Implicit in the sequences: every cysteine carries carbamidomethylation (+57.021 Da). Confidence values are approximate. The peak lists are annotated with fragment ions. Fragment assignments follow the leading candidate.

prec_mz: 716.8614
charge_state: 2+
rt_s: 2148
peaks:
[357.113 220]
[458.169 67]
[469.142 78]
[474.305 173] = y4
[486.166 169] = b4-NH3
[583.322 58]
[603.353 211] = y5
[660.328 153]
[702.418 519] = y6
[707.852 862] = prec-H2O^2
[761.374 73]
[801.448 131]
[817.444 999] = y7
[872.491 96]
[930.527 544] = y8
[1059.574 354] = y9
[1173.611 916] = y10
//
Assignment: QMNELDVESVLR, 99%
Formula: C59H101N17O22S | Theoretical neutral mass: 1431.7028 Da | Matched intensity: 84% | Measured neutral mass: 1431.708 Da

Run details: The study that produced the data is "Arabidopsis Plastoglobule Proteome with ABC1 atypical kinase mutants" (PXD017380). Species: Arabidopsis thaliana. Recorded for this sample: strain: Col-0; time: 2.5 weeks growth; medium: soil, 16 hour photoperiod. The proteins were cleaved with trypsin. Acquired on Q Exactive.